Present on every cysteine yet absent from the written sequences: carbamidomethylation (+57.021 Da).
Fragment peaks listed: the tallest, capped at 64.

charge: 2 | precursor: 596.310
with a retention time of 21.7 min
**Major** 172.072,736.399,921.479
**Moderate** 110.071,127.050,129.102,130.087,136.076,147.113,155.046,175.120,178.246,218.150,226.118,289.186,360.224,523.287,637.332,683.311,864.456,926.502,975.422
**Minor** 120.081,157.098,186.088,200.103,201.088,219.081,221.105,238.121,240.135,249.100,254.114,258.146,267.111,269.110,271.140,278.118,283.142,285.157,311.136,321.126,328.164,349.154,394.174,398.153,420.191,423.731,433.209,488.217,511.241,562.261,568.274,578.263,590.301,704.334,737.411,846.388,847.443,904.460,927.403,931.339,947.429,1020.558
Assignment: GNVGQVNYAAAK (0.99)
Formula: C51H82N16O17
Theoretical neutral mass: 1190.6044 Da
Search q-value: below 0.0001
Assigned peaks: y1-18 at 129.102 | y1-17 at 130.087 | imm Y at 136.076 | y1 at 147.113 | b2-17 at 155.046 | internal VG at 157.098 | b2 at 172.072 | internal GQ at 186.088 | y2 at 218.150 | b3-17 at 254.114 | b3 at 271.140 | internal VGQ at 285.157 | y3 at 289.186 | b4-17 at 311.136 | b4 at 328.164 | y4 at 360.224 | internal NYAA at 420.191 | y5 at 523.287 | y6 at 637.332 | y7 at 736.399 | y8 at 864.456 | y9-17 at 904.460 | y9 at 921.479

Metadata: The sample was taken from Moorella thermoacetica ATCC 39073. Sample conditions: strain: ATCC 39073. Proteins were proteolysed with trypsin. Which instrument and fragmentation? Orbitrap Fusion Lumos and HCD.